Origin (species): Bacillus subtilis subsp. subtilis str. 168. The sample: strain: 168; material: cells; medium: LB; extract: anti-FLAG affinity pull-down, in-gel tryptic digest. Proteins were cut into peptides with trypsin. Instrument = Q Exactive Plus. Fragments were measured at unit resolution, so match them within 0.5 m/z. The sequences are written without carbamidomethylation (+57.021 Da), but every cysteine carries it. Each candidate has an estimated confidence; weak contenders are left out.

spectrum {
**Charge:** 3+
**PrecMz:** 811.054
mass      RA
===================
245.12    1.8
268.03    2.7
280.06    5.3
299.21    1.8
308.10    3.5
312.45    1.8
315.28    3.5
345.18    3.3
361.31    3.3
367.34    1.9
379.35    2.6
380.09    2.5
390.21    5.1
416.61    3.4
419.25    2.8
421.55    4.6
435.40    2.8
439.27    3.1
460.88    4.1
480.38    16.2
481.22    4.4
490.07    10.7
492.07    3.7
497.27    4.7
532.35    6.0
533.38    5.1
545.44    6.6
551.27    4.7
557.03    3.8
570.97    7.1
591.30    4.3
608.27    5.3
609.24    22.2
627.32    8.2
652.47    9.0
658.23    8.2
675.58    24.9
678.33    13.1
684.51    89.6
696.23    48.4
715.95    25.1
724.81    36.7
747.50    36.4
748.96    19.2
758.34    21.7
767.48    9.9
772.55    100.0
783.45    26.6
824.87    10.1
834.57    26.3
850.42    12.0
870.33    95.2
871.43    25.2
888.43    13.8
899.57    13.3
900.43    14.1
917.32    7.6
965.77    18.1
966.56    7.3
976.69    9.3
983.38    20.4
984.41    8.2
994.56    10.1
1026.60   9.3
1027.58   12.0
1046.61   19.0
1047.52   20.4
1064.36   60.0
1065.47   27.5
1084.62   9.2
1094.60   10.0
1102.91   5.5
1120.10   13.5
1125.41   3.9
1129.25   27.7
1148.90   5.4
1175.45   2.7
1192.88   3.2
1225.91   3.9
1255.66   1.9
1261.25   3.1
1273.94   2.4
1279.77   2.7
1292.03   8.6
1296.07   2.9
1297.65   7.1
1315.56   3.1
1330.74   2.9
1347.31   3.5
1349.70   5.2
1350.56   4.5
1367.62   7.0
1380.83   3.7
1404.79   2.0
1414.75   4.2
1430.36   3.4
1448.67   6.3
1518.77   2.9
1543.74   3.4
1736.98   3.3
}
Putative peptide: ILYANTQLM[+15.9949]PDATISSSETGM[+15.9949]R
Probability: 99%
Modified residues: oxidation on M9 and oxidation on M21; Theoretical neutral mass: 2430.1407 Da; Bonds covered: 11 of 21; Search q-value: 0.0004; Source protein: DNA integrity scanning protein DisA (disA, P37573); Order taken from the database: A4-M9, P10-A12, T19-M21
Fragment matches: y4 = 480.38; y5 = 609.24; y6 = 696.23; y7 = 783.45; y8 = 870.33; y9 = 983.38; y10 = 1084.62; y13 = 1367.62; y13(2+) = 684.51; y20(2+) = 1102.91; b3 = 390.21; b9 = 1064.36; b13 = 1448.67; b13(2+) = 724.81; b15(2+) = 824.87; b18(2+) = 976.69; b21(2+) = 1129.25; y5-H2O = 591.30; y6-H2O = 678.33; y14-H2O(2+) = 748.96; b8-NH3 = 900.43; b9-NH3 = 1047.52; b13-H2O(2+) = 715.95; b14-H2O = 1543.74; b14-H2O(2+) = 772.55; b21-H2O(2+) = 1120.10; b20-H2O(2+) or b9-H2O = 1046.61; y4 iso1 = 481.22; y8 iso1 = 871.43; y9 iso1 = 984.41; b9 iso1 = 1065.47